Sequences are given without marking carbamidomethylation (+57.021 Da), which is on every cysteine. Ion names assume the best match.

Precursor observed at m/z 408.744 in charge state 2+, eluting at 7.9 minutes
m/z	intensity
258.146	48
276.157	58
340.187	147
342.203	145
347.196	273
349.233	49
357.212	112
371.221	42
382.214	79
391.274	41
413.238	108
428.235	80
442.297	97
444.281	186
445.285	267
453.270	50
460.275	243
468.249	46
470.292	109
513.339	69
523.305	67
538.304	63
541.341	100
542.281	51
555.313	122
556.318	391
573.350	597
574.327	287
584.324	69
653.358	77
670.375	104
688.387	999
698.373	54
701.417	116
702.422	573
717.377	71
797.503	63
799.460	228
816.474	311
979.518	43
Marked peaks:
276.157 → y2
347.196 → y3
460.275 → y4
573.350 → y5
688.387 → y6
357.212 → b3
470.292 → b4
541.341 → b5
670.375 → b6
258.146 → y2-18
340.187 → b3-17
453.270 → b4-17
653.358 → b6-17
513.339 → a5
342.203 → internal DLL
413.238 → internal DLLA
Leading candidate: KDLLAEK, probability 99%
Modified residues: none | Elemental formula: C36H65N9O12 | Backbone bonds with an ion: 6 of 6

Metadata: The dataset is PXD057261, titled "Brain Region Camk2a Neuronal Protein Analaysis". The sample is from Mus musculus. The sample: extract: BONCAT-labelled protein enrichment (DBCO beads). Digestion of the proteins employed trypsin. Instrument | timsTOF Pro.